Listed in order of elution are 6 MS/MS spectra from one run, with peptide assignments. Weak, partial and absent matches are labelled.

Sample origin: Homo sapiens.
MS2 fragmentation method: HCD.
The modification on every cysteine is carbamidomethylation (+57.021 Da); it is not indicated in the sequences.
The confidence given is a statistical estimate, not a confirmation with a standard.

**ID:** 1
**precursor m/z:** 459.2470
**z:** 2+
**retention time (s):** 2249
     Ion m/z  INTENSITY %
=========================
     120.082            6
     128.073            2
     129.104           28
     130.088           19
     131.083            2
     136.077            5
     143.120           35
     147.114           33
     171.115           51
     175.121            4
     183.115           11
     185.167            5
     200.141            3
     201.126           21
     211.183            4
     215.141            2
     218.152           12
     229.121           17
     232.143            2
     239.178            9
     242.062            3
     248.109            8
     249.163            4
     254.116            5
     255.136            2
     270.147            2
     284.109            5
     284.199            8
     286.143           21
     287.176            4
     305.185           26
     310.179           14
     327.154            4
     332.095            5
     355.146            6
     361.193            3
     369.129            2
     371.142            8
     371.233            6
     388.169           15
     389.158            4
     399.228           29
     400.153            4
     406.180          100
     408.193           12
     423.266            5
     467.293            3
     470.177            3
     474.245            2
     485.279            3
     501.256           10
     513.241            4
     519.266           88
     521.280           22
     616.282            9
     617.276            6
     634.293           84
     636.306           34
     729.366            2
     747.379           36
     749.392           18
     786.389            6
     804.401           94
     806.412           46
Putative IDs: {"IGLDLSN[Deamidated]GK": "very likely"}
Precursor mass error: -7.7 ppm; Bonds covered: 4 of 8
Peak identities: y1 +K = 147.114, b2 +IG = 171.115, b3 +L = 284.199, b4 +D = 399.228, y1-H2O = 129.104, y1-NH3 = 130.088, y6-NH3 = 617.276, a2 = 143.120, a4 = 371.233, internal GLD = 286.143

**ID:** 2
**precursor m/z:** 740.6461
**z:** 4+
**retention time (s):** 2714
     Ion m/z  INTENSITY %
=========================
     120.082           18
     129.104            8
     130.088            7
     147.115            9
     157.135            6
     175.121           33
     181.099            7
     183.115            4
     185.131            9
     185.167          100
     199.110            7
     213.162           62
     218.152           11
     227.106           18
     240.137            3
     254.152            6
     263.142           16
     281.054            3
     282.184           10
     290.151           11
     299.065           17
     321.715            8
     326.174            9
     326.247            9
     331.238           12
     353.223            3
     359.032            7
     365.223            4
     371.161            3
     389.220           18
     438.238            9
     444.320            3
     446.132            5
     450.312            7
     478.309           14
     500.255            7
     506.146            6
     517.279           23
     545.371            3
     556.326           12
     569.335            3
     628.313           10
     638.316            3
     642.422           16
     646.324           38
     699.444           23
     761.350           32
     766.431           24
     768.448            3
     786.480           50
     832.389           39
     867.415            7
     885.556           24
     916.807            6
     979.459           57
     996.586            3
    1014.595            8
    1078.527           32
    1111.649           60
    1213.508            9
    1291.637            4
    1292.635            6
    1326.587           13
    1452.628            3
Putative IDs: {"[Acetyl]-VDMHTGGEPLRIVLAGCPEVSGPTLLAK": "very likely"}
Precursor mass error: +8.3 ppm; Bonds covered: 11 of 27
Peak identities: y1 +K = 147.115, y2 +A = 218.152, y3 +L = 331.238, y4 +L = 444.320, y5 +T = 545.371, y6 +P = 642.422, y6(2+) = 321.715, y7 +G = 699.444, y8 +S = 786.480, y9 +V = 885.556, y10 +E = 1014.595, y11 +P = 1111.649, y11(2+) = 556.326, y1-H2O = 129.104, y1-NH3 = 130.088, y10-H2O = 996.586, internal PEV = 326.174, internal IVL = 326.247

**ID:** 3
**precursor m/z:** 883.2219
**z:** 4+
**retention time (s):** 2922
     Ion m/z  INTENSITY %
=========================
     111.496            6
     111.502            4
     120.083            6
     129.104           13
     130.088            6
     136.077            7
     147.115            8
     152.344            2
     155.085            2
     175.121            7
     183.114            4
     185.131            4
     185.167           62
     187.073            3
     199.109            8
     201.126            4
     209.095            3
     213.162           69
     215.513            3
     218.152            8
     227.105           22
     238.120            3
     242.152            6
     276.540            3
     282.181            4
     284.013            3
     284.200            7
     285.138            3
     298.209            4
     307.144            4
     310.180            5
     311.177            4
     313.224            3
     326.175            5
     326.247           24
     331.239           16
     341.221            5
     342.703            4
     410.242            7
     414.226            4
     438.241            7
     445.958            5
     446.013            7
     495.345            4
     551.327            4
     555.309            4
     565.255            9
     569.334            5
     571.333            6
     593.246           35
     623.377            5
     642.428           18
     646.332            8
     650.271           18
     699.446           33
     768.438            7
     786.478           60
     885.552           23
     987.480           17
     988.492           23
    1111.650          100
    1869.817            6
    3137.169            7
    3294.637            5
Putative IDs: {"TPVLSVVDM[Oxidation]HTGGEPLRIVLAGCPEVSGPTLLAK": "very likely"}
Precursor mass error: -2.8 ppm; Bonds covered: 9 of 33
Peak identities: y1 +K = 147.115, y2 +A = 218.152, y3 +L = 331.239, y6 +PTL = 642.428, y7 +G = 699.446, y8 +S = 786.478, y9 +V = 885.552, y11 +PE = 1111.650, b2 +TP = 199.109, y1-H2O = 129.104, y1-NH3 = 130.088, y2-NH3 = 201.126, y3-H2O = 313.224, y7-H2O(2+) = 341.221, internal LAG = 242.152, internal VLA = 284.200, internal PEV = 326.175, internal IVL = 326.247

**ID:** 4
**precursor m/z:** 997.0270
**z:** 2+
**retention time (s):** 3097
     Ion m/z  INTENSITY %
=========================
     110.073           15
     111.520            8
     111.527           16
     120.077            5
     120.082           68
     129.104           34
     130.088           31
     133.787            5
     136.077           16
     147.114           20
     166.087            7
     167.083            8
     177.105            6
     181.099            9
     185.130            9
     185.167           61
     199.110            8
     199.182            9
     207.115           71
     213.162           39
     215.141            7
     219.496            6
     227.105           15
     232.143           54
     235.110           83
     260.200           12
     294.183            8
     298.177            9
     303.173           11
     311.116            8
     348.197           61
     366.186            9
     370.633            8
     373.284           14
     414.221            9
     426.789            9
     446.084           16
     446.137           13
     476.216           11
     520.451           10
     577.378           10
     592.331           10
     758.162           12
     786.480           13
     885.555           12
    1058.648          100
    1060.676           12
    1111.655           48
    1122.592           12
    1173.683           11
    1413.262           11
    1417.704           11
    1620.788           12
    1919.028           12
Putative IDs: {"SFIIEDDDPLRDGFLLK": "near certain"}
Precursor mass error: +9.5 ppm; Bonds covered: 8 of 16
Peak identities: y1 +K = 147.114, y2 +L = 260.200, y3 +L = 373.284, y5 +GF = 577.378, y9 = 1058.648, y10 +D = 1173.683, b2 +SF = 235.110, b3 +I = 348.197, b14 = 1620.788, y1-H2O = 129.104, y1-NH3 = 130.088, a2 = 207.115, immonium F = 120.082

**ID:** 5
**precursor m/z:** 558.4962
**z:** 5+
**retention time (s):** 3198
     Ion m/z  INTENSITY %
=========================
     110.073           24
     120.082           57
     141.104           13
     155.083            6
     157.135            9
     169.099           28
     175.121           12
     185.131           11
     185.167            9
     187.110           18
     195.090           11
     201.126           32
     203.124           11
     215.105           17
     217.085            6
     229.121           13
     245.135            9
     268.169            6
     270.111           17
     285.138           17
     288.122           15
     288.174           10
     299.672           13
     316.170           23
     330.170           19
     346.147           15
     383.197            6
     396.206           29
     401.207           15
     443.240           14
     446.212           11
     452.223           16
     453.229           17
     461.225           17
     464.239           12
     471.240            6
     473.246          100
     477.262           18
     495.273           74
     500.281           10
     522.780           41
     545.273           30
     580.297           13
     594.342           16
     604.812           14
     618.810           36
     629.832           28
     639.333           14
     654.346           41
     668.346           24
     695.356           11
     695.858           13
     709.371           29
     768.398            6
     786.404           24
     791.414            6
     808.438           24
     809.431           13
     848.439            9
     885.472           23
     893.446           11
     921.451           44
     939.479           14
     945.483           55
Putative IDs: {"[Acetyl]-GPVRFHSVPAFVLATDLMVDVPGHGK": "toss-up"}
Peak identities: y5 = 495.273, y6 +V = 594.342, y7 +D = 709.371, y8 +V = 808.438, y9 +M = 939.479, y17(2+) = 885.472, y2-NH3 = 187.110, y8-NH3 = 791.414, y8-NH3(2+) = 396.206, a2 = 169.099, a3 = 268.169, internal ATD-H2O = 270.111, internal ATD = 288.122, internal PAF = 316.170, internal TDL = 330.170, internal MVD = 346.147, internal LATD = 401.207, internal FHSV = 471.240, immonium H = 110.073, immonium F = 120.082

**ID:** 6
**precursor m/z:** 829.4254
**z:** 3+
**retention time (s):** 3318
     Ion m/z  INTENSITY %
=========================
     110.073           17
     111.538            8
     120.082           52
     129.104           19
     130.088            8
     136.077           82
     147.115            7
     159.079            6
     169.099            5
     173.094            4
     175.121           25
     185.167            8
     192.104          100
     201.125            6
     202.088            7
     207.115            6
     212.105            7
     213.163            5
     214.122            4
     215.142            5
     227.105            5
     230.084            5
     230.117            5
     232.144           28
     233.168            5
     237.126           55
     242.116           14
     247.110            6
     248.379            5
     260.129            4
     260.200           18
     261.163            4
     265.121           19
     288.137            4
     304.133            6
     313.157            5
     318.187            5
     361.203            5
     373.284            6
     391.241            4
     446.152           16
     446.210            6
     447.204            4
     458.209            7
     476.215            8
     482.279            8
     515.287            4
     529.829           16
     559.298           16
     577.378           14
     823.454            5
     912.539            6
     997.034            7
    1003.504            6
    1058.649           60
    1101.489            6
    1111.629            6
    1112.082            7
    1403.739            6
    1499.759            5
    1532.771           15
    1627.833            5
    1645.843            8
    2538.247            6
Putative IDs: {"YTGTASFIIEDDDPLRDGFLLK": "very likely"}
Precursor mass error: +6.7 ppm; Bonds covered: 9 of 21
Peak identities: y1 +K = 147.115, y2 +L = 260.200, y3 +L = 373.284, y5 +GF = 577.378, y9 = 1058.649, y9(2+) = 529.829, y12 +DDD = 1403.739, y13 +E = 1532.771, y17(2+) = 997.034, b2 +YT = 265.121, y1-H2O = 129.104, y1-NH3 = 130.088, b2-H2O = 247.110, b3-H2O = 304.133, b5-H2O = 476.215, a2 = 237.126, internal TG = 159.079, internal TA = 173.094, internal GTA-H2O = 212.105, internal GTA = 230.117, internal FI-CO = 233.168, internal TGT-H2O = 242.116, internal TGT = 260.129, internal FI = 261.163, internal GFL = 318.187, internal DPLR = 482.279, immonium F = 120.082, immonium Y = 136.077